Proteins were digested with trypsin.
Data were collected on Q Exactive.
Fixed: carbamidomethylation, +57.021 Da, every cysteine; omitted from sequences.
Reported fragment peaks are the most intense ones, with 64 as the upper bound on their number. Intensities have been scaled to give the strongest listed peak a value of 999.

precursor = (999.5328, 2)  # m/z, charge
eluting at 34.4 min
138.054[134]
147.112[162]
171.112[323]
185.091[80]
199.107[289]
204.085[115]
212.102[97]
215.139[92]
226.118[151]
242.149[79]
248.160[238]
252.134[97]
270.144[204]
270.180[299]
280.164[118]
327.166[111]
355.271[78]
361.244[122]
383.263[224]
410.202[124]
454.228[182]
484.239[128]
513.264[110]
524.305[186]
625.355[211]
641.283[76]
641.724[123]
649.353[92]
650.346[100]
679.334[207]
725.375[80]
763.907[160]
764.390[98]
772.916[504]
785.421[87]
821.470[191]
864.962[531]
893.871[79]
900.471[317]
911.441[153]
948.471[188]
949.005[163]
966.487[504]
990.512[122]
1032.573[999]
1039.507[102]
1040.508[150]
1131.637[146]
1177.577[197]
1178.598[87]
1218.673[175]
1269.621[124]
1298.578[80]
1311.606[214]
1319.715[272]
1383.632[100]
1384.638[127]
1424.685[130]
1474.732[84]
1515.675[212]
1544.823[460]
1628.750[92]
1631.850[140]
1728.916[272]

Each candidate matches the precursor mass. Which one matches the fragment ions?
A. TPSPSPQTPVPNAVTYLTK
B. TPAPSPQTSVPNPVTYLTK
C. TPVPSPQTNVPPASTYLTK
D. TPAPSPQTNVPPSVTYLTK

B, TPAPSPQTSVPNPVTYLTK. Ion matches (b and y): 9 for A, 24 for B, 9 for C and 19 for D.

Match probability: 99%
Marked peaks: y1 = 147.112, a2 = 171.112, internal PS = 185.091, b2 = 199.107, internal PN = 212.102, internal LT = 215.139, internal PQ = 226.118, a3 = 242.149, y2 = 248.160, b3-18 = 252.134, b3 = 270.144, internal PQT = 327.166, y3 = 361.244, internal PSPQ = 410.202, b5 = 454.228, internal PQTSV = 513.264, y4 = 524.305, y5 = 625.355, b7 = 679.334, y14-18^2 = 763.907, y14^2 = 772.916, y7 = 821.470, y16^2 = 864.962, y17^2 = 900.471, b10-18 = 948.471, y18^2 = 949.005, b10 = 966.487, precursor-18^2 = 990.512, y9 = 1032.573, y10 = 1131.637, b12 = 1177.577, y11 = 1218.673, y12 = 1319.715, b15 = 1474.732, y14 = 1544.823, y15 = 1631.850, y16 = 1728.916
Probably mixed in: VAVVLMDTQGAFDSQSTVK/2 at m/z 998.50, with b3 = 270.180, y6 = 649.353, y8 = 911.441, y10 = 1039.507, y13 = 1383.632